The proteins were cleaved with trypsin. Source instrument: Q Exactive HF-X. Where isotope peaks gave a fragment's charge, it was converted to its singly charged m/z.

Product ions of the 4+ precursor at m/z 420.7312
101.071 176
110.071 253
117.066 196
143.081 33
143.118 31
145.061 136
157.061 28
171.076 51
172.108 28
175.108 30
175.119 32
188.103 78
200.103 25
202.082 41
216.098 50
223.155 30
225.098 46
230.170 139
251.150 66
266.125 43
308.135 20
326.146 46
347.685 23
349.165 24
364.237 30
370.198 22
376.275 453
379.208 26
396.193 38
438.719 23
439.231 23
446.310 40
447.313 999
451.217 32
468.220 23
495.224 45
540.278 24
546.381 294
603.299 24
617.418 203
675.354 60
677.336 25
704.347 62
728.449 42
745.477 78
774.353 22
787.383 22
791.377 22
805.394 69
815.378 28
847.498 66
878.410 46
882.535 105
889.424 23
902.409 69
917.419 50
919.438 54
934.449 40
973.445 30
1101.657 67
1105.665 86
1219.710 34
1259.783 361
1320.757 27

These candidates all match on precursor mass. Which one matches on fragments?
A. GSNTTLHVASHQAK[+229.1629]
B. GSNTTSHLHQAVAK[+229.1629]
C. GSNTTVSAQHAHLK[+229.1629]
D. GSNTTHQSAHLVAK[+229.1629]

B, which is GSNTTSHLHQAVAK[+229.1629].

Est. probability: 0.99
Annotated peaks:
| m/z | ion |
|---|---|
| 447.313 | y2 |
| 376.275 | y1 |
| 546.381 | y3 |
| 110.071 | immonium H |
| 617.418 | y4 |
| 117.066 | a2 |
| 101.071 | immonium Q |
| 230.170 | whole tag |
| 145.061 | b2 |
| 882.535 | y6 |
| 745.477 | y5 |
| 188.103 | int(NT-CO) |
| 251.150 | int(HL) |
| 216.098 | int(NT) |
| 917.419 | b9-H2O |
| 326.146 | int(TSH) |
| 225.098 | int(SH) |
| 266.125 | int(HQ) |
| 728.449 | y5-NH3 |
| 202.082 | int(SN) |
| 1219.710 | y9 |
| 223.155 | int(HL-CO) |
| 172.108 | int(QA-CO) |
| 1320.757 | y10 |
| 379.208 | int(LHQ) |
| 200.103 | int(QA) |
| 439.231 | int(TSHL) |
| 468.220 | b9++ |
| 308.135 | int(TSH-H2O) |